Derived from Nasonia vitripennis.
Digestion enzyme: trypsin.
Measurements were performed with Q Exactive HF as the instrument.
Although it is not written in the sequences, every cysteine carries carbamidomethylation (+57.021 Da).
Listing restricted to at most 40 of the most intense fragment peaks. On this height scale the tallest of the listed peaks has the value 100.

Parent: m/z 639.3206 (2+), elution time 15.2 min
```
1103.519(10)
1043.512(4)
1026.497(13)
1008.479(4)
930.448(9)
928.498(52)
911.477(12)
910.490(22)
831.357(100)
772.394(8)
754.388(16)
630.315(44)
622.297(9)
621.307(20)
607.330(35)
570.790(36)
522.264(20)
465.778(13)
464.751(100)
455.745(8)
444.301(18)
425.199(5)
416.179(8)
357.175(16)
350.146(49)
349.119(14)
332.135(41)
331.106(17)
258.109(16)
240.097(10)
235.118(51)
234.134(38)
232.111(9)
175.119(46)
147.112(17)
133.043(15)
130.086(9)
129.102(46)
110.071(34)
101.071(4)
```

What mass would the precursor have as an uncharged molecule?
(m/z − 1.00728) × 2 = 1276.627 Da.

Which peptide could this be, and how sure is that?
HPDPNASDLRR
Probability correct: 99%

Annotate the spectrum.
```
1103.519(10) b(10)+
1043.512(4) y(9)+
1026.497(13) y(9)-NH3+
1008.479(4) none
930.448(9) none
928.498(52) y(8)+
911.477(12) none
910.490(22) y(8)-H2O+
831.357(100) none
772.394(8) none
754.388(16) none
630.315(44) precursor-H2O++
622.297(9) none
621.307(20) none
607.330(35) none
570.790(36) y(10)++
522.264(20) y(9)++
465.778(13) none
464.751(100) y(8)++
455.745(8) y(8)-H2O++
444.301(18) y(3)+
425.199(5) none
416.179(8) none
357.175(16) none
350.146(49) b(3)+
349.119(14) none
332.135(41) b(3)-H2O+
331.106(17) none
258.109(16) none
240.097(10) none
235.118(51) b(2)+
234.134(38) none
232.111(9) none
175.119(46) y(1)+
147.112(17) none
133.043(15) none
130.086(9) none
129.102(46) none
110.071(34) imm H
101.071(4) none
```

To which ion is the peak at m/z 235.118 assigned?
The ion at m/z 235.118 is b(2)+, corresponding to the first 2 residues (HP), charge 1+.

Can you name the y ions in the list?
y1, y3, y8, y9 and y10.

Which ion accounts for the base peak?
The signal at m/z 464.751 is annotated y(8)++: the last 8 residues (PNASDLRR), charge 2+.

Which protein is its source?
Glycogen debranching enzyme (A0A7M7IZC2), residues 829 to 839 (shared; other genes: 2).